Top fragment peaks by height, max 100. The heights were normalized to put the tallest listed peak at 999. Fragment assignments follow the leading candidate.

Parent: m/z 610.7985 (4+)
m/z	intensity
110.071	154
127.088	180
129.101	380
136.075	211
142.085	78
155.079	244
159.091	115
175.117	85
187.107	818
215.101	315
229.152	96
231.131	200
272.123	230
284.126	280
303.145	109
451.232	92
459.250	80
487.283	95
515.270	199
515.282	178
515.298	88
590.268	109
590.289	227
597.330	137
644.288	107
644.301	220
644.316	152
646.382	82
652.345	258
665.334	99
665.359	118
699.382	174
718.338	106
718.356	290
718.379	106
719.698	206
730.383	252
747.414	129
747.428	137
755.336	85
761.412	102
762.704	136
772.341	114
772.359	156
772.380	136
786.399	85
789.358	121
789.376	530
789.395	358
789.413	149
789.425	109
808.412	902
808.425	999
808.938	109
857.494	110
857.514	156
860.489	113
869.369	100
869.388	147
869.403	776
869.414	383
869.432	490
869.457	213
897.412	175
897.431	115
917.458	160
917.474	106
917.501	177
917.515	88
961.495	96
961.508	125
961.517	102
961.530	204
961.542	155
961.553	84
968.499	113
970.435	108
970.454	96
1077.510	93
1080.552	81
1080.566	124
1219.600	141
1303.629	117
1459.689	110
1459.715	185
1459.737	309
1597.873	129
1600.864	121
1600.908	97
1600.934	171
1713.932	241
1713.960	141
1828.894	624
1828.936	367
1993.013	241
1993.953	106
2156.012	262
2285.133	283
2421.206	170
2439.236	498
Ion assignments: y_1 at 175.117, y_5 at 590.289, y_6 at 718.356, y_7 at 789.376, y_8 at 917.474, y_8 2+ at 459.250, y_9 at 1080.552, y_10 2+ at 597.330, y_16 at 1993.953, y_16 3+ at 665.334, y_17 3+ at 719.698, y_18 3+ at 762.704, b_2 at 155.079, b_3 at 284.126, b_16 2+ at 961.495, y_7-NH3 at 772.359, y_11-H2O at 1303.629, y_11-H2O 2+ at 652.345, b_15-NH3 2+ at 917.458, a_2 at 127.088, Imm-Y at 136.075, Imm-W at 159.091
Proposed peptides:
- GPEYWDRNTQIYKAQAQTDR: 99%
PTMs: none
Calculated mass: 2439.1567 Da
Intensity explained: 19%
Cleavages seen: 11 of 19
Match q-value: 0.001
From protein: HLA class I histocompatibility antigen, B alpha chain (HLA-B, P01889)
Protein positions: 80-99
Protein's organism: Homo sapiens

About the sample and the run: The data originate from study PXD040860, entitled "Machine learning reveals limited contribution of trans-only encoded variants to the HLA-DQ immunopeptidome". The sample comes from Homo sapiens. Conditions of this sample: run type: fraction series; strain: IHW09013; material: HLA-homozygous B lymphoblastoid cells; medium: RPMI with 15% fetal bovine serum and sodium pyruvate; extract: HLA-DQ-bound peptides (SPVL3 antibody affinity eluate); fraction: RP-HPLC fraction 19. Enzyme field: none; sample not digested. Spectra from TripleTOF 5600.